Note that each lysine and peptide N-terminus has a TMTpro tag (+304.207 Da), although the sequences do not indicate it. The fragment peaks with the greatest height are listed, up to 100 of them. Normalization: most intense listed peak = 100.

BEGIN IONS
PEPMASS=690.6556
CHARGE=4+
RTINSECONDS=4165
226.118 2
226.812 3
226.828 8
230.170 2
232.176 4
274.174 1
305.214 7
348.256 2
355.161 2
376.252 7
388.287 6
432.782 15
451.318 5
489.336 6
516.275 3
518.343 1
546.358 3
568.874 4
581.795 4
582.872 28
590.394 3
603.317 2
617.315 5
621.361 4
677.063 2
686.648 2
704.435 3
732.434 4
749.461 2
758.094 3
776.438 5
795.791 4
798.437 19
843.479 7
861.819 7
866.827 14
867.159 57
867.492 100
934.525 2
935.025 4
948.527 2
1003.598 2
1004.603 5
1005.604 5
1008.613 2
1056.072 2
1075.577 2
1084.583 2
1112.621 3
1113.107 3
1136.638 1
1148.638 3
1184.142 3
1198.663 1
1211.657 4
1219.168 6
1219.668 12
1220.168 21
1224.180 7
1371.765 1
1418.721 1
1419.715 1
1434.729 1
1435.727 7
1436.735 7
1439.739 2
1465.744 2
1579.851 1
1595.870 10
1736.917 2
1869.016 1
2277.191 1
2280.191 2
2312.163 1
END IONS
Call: ALGWKPQETFESGIRK [0.99]
Calculated monoisotopic mass: 2758.5952 Da
Error: -0.7 ppm
Intensity explained: 24%
Bond coverage: 8 of 15
Matched peaks:
582.87,b5^2
798.44,y11^2
432.78,y5^2
1595.87,y11
376.25,b1
305.21,whole tag
489.34,b2
451.32,y1
732.43,b4
621.36,y8^2
546.36,b3
590.39,y2-NH3
948.53,b11^2
348.26,a1
355.16,internal PQE

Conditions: Peptides were produced with trypsin as the protease. MS used: Orbitrap Fusion Lumos.